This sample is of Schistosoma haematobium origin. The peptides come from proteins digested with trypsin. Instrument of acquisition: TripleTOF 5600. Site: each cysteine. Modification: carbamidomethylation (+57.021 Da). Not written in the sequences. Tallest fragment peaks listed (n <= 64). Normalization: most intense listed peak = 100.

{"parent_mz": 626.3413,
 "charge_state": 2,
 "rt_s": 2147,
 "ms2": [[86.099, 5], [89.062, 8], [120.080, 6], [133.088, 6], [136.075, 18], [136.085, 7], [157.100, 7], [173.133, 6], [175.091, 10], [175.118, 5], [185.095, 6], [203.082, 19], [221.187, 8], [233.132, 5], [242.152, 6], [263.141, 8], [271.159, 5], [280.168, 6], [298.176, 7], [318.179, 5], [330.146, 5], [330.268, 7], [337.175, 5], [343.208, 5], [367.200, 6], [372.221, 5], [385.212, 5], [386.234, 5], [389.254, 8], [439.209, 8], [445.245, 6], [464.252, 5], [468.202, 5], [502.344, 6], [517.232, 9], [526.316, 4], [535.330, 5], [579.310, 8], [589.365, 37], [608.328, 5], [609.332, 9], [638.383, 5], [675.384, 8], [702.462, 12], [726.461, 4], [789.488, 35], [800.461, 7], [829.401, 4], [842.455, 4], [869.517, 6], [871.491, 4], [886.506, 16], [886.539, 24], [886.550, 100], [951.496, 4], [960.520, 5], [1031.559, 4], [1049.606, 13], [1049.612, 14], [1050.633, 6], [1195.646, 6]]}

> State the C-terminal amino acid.
R (arginine).

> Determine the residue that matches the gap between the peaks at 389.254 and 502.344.
With a residue mass of 113.084, leucine or isoleucine (L/I) matches the gap of 113.090.

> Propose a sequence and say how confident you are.
* AMYPSISLTIR 99%

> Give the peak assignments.
- y1, 175.12
- y3, 389.25
- y4, 502.34
- y5, 589.37
- y6, 702.46
- y7, 789.49
- y8, 886.54
- y9, 1049.61
- b2, 203.08
- y3-NH3, 372.22
- y7-H2O++, 386.23
- y8-NH3, 869.52
- a2, 175.09
- internal PSI-H2O, 280.17
- internal PSI, 298.18
- internal PSIS, 385.21
- imm L/I, 86.10
- imm Y, 136.08